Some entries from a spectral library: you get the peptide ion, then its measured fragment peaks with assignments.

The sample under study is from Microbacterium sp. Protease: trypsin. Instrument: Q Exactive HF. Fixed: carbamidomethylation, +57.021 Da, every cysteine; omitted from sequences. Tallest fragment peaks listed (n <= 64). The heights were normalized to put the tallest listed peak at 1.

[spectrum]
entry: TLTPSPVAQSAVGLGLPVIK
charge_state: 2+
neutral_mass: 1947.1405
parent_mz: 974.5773
| Product m/z | Abund | ion |
| :--- | :--- | :--- |
| 136.076 | 0.079 |  |
| 139.888 | 0.049 |  |
| 147.113 | 0.203 | y1 |
| 155.081 | 0.048 |  |
| 157.097 | 0.078 | int(VG) |
| 159.092 | 0.168 |  |
| 169.133 | 0.365 |  |
| 171.113 | 0.180 | int(VA) |
| 175.119 | 0.074 |  |
| 185.092 | 0.209 | int(PS) |
| 187.144 | 0.605 | a2 |
| 197.129 | 0.384 | b2-18 |
| 199.108 | 0.301 | int(TP) |
| 201.125 | 0.057 |  |
| 215.140 | 0.618 | b2 |
| 260.198 | 0.279 | y2 |
| 264.134 | 0.073 |  |
| 268.130 | 0.067 | int(TPS-18) |
| 268.167 | 0.060 | int(PVA) |
| 286.140 | 0.070 | int(TPS) |
| 302.524 | 0.065 |  |
| 310.213 | 0.087 | int(LPV) |
| 316.187 | 0.258 | b3 |
| 381.213 | 0.255 | int(PSPV) |
| 396.228 | 0.087 | int(PVAQ) |
| 452.255 | 0.072 |  |
| 456.318 | 1.000 | y4 |
| 456.386 | 0.072 |  |
| 464.253 | 0.068 |  |
| 482.264 | 0.083 | b5-18 |
| 554.291 | 0.067 | int(PVAQSA) |
| 569.407 | 0.052 | y5 |
| 626.419 | 0.298 | y6 |
| 738.368 | 0.063 |  |
| 796.530 | 0.465 | y8 |
| 837.438 | 0.064 |  |
| 895.599 | 0.216 | y9 |
| 966.641 | 0.179 | y10 |
| 976.554 | 0.077 |  |
| 993.577 | 0.062 |  |
| 1053.670 | 0.554 | y11 |
| 1064.575 | 0.065 |  |
| 1177.671 | 0.077 |  |
| 1181.720 | 0.235 | y12 |
| 1252.759 | 0.536 | y13 |
| 1325.643 | 0.077 |  |
| 1448.874 | 0.421 | y15 |
| 1535.930 | 0.198 | y16 |
| 1632.975 | 0.460 | y17 |
ID confidence: 0.99

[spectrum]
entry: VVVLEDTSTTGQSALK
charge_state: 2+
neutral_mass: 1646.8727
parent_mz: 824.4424
| Product m/z | Abund | ion |
| :--- | :--- | :--- |
| 129.102 | 0.025 | y1-18 |
| 130.086 | 0.031 | y1-17 |
| 147.113 | 0.065 | y1 |
| 169.098 | 0.047 |  |
| 171.149 | 0.492 | a2 |
| 171.165 | 0.022 |  |
| 175.119 | 0.020 |  |
| 185.129 | 0.017 | int(AL) |
| 185.165 | 0.184 | int(VL-28) |
| 186.124 | 0.020 |  |
| 199.144 | 1.000 | b2 |
| 213.160 | 0.172 | int(VL) |
| 213.287 | 0.031 |  |
| 215.139 | 0.030 | int(LE-28) |
| 217.083 | 0.019 | int(DT) |
| 226.119 | 0.101 |  |
| 243.135 | 0.032 | int(LE) |
| 253.192 | 0.078 |  |
| 260.198 | 0.030 | y2 |
| 269.160 | 0.027 |  |
| 297.156 | 0.079 |  |
| 298.213 | 0.415 | b3 |
| 312.228 | 0.027 | int(VVL) |
| 331.234 | 0.022 | y3 |
| 342.203 | 0.067 | int(VLE) |
| 358.161 | 0.020 | int(LED) |
| 365.218 | 0.017 |  |
| 382.245 | 0.066 |  |
| 383.302 | 0.018 | a4 |
| 411.295 | 0.027 | b4 |
| 418.267 | 0.086 | y4 |
| 441.269 | 0.031 | int(VVLE) |
| 546.326 | 0.022 | y5 |
| 603.349 | 0.085 | y6 |
| 654.392 | 0.184 |  |
| 704.390 | 0.051 | y7 |
| 805.441 | 0.028 | y8 |
| 806.446 | 0.055 |  |
| 892.478 | 0.122 | y9 |
| 893.476 | 0.141 |  |
| 993.518 | 0.094 | y10 |
| 994.523 | 0.138 |  |
| 1074.506 | 0.017 |  |
| 1091.529 | 0.028 | y11-17 |
| 1108.548 | 0.129 | y11 |
| 1109.547 | 0.234 |  |
| 1220.580 | 0.074 | y12-17 |
| 1237.592 | 0.128 | y12 |
| 1238.596 | 0.337 |  |
| 1333.679 | 0.018 |  |
| 1350.674 | 0.059 | y13 |
| 1351.675 | 0.254 |  |
| 1408.739 | 0.025 |  |
| 1409.768 | 0.026 |  |
| 1450.759 | 0.153 |  |
ID confidence: 0.99